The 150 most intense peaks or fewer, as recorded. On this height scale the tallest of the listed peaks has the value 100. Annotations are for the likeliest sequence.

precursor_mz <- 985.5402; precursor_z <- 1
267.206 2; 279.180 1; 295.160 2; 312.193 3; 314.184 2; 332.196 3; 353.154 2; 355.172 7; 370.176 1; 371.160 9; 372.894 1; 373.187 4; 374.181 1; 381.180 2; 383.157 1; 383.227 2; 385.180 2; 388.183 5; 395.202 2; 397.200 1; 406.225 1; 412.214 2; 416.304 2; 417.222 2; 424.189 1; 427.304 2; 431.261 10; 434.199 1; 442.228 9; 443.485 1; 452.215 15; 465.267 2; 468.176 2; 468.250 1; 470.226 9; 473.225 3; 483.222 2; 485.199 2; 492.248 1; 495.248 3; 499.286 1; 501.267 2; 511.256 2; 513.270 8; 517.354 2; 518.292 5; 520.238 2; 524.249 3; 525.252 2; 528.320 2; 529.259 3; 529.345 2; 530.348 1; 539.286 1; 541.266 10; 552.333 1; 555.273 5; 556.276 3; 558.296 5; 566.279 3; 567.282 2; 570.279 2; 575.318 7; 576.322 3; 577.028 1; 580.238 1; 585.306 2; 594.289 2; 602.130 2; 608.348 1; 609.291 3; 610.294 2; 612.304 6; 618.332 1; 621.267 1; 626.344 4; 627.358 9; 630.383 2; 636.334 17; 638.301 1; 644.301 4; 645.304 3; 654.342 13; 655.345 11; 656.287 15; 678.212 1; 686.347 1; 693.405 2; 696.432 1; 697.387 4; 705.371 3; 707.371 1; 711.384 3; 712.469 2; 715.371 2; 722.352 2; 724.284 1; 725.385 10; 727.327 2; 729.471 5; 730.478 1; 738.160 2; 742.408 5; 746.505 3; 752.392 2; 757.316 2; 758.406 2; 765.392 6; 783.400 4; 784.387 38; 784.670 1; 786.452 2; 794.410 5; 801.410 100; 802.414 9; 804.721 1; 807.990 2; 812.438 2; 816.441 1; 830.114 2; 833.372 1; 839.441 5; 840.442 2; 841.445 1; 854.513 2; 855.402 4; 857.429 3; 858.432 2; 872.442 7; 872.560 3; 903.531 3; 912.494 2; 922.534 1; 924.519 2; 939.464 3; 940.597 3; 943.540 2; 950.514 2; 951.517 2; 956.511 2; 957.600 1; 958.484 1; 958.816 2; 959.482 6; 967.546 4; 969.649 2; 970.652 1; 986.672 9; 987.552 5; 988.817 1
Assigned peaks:
332.196  y3
431.261  y4
518.292  y5
575.318  y6
801.410  y8
872.442  y9
468.250  b5
555.273  b6
654.342  b7
725.385  b8
839.441  b9
314.184  y3-H2O
501.267  y5-NH3
558.296  y6-NH3
686.347  y7-H2O
783.400  y8-H2O
784.387  y8-NH3
855.402  y9-NH3
636.334  b7-H2O
707.371  b8-H2O
626.344  a7
697.387  a8
967.546  prec-H2O
371.160  int(PEGS)
470.226  int(PEGSV)
541.266  int(PEGSVA)
556.276  b6+i
576.322  y6+i
655.345  b7+i
802.414  y8+i
840.442  b9+i
841.445  b9+2i
Likeliest peptide: LAPEGSVANK
Confidence: confident
Modified residues: none
Molecular formula: C42H72N12O15
Calculated monoisotopic mass: 984.5240 Da
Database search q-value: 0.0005
From protein: Ras GTPase-activating protein-binding protein 1 (G3BP1, Q13283)
Position in protein: 114-123
Measured neutral mass: 984.533 Da

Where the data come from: Sample organism: Homo sapiens. The peptides were analyzed without enzymatic digestion. The data come from timsTOF SCP.